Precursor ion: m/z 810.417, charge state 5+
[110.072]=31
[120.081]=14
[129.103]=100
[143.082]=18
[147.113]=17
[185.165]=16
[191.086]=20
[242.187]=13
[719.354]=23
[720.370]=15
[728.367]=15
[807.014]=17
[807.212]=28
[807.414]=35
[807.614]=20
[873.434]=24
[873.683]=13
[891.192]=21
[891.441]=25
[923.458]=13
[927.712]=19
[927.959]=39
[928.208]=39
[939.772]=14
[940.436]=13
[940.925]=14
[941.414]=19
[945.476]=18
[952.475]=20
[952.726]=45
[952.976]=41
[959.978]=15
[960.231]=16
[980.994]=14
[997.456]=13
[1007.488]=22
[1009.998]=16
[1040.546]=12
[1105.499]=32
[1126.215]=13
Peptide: KIVFALENLGFHVEASHHEVAEGQHEVDFKFADAVK
Confidence: low
Runners-up: none
Fragment assignments: [(129.10, "y1-H2O"), (807.41, "prec-NH3⁵⁺ 13C2"), (110.07, "H immonium"), (807.21, "prec-NH3⁵⁺ 13C"), (719.35, "y19³⁺"), (1007.49, "y27³⁺"), (807.61, "prec-NH3⁵⁺ 13C3"), (945.48, "y17²⁺"), (147.11, "y1"), (807.01, "prec-NH3⁵⁺"), (1010.00, "y18²⁺"), (720.37, "b19³⁺"), (120.08, "F immonium"), (1126.22, "y30³⁺"), (242.19, "b2"), (1040.55, "y9")]

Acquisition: Organisms in this study: Nitratidesulfovibrio vulgaris str. Hildenborough and Methanococcus maripaludis S2. The sample: treatment: monoculture; material: whole cells; medium: CCMA medium, anaerobic, 37 °C; time: stationary phase. The digesting enzyme was trypsin. Instrument: Orbitrap Exploris 480, HCD.